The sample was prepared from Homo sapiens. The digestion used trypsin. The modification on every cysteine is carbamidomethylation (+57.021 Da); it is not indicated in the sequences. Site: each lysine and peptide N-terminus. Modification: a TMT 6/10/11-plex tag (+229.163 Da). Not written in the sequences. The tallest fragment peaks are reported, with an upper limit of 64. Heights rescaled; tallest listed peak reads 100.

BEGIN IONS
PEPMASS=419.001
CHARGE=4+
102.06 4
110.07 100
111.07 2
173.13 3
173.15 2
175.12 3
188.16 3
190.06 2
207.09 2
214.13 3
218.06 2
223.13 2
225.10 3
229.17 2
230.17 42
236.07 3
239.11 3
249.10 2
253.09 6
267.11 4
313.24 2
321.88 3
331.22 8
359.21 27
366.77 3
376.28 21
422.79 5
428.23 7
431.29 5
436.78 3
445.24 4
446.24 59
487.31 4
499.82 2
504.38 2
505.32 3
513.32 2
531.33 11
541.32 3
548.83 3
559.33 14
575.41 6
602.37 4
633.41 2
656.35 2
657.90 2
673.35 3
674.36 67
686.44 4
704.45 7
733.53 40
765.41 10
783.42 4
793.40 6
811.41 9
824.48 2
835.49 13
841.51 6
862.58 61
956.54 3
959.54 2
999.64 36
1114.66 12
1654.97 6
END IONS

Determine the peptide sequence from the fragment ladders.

With m/z 419.001 and charge 4+, the precursor has a neutral mass of 1671.975 Da.

y series, read from the C-terminus, beginning at water plus a proton (19.018):
y1 376.28: +357.26 = K(+229.16)
y2 733.53: +357.25 = K(+229.16)
y3 862.58: +129.05 = E
y4 999.64: +137.06 = H
y5 1114.66: +115.02 = D
From the end of the y ladder to the whole peptide (MH+): 558.32 = residues not identified by this step

b series | from N-terminus | start H+ (1.007):
b1 359.21: +358.20 = E with the terminal +229.16
b2 446.24: +87.03 = S
b3 559.33: +113.09 = L/I
b4 674.36: +115.03 = D
b5 811.41: +137.05 = H
From the last b ion to the whole peptide (MH+ - H2O): 843.56 = residues not identified by this step

Result: ESIDHEKK, 1671.976 Da (calculated). These steps cannot tell L from I.

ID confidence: very strong
Peak annotations: 102.06 [E immonium], 110.07 [H immonium], 111.07 [H immonium iso1], 225.10 [int DH-CO], 230.17 [whole tag], 239.11 [int HE-CO], 249.10 [int HE-H2O], 253.09 [int DH], 267.11 [int HE], 331.22 [a1], 359.21 [b1], 376.28 [y1], 422.79 [y3-H2O^2], 428.23 [b2-H2O], 446.24 [b2], 487.31 [int EK], 531.33 [a3], 541.32 [b3-H2O], 548.83 [y5-H2O^2], 559.33 [b3], 656.35 [b4-H2O], 657.90 [y7^2], 674.36 [b4], 733.53 [y2], 783.42 [a5], 793.40 [b5-H2O], 811.41 [b5], 862.58 [y3], 999.64 [y4], 1114.66 [y5]